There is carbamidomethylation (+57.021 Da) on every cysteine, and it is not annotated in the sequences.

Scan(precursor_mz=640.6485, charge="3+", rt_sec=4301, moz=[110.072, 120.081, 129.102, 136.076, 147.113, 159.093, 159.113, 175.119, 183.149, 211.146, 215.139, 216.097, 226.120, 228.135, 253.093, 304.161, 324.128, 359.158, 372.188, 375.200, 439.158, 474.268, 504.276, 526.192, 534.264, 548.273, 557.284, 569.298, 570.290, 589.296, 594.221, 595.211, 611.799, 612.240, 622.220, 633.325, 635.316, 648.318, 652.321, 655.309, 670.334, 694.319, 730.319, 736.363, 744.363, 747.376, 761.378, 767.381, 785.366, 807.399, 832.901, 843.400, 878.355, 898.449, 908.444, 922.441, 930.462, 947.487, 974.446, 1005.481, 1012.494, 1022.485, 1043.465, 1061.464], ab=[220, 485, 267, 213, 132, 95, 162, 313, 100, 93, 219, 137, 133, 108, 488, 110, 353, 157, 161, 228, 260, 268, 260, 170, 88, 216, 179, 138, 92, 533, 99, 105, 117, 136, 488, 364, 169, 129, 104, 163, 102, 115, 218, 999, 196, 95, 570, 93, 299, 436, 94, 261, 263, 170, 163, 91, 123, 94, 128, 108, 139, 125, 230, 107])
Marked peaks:
* 175.119 = y1 +R
* 304.161 = y2 +E
* 375.200 = y3 +A
* 474.268 = y4 +V
* 589.296 = y5 +D
* 736.363 = y6 +F
* 807.399 = y7 +A
* 908.444 = y8 +T
* 1022.485 = y9 +N
* 359.158 = b3 +KDD
* 569.298 = b5 +PL
* 670.334 = b6 +T
* 785.366 = b7 +N[Deamidated]
* 898.449 = b8 +L
* 1012.494 = b9 +N
* 557.284 = b10²⁺ +T
* 1005.481 = y9-NH3
* 226.120 = b2-H2O
* 652.321 = b6-H2O
* 548.273 = b10-H2O²⁺
* 183.149 = internal-PL-CO
* 211.146 = internal-PL
* 215.139 = internal-LT
* 216.097 = internal-NT
* 228.135 = internal-LN
* 120.081 = immonium F
ID: KDDPLTN[Deamidated]LNTAFDVAER, 0.99
Elemental formula: C82H130N22O31
Theoretical neutral mass: 1918.9272 Da
Precursor error: -1.9 ppm
Matched intensity: 45%
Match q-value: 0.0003
From protein: Alpha-actinin-1 (Actn1, Q7TPR4)
Residues: 198-214
Organism: Mus musculus

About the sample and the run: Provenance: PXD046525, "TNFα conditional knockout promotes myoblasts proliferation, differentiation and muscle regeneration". In terms of species, the sample is from Mus musculus. The sample: material: primary myoblasts; genotype: floxed control (Tnf flox); time: 2 days differentiation; extract: cytoplasmic protein fraction. The proteins were cleaved with trypsin. Which instrument and fragmentation? Orbitrap Exploris 480 and HCD.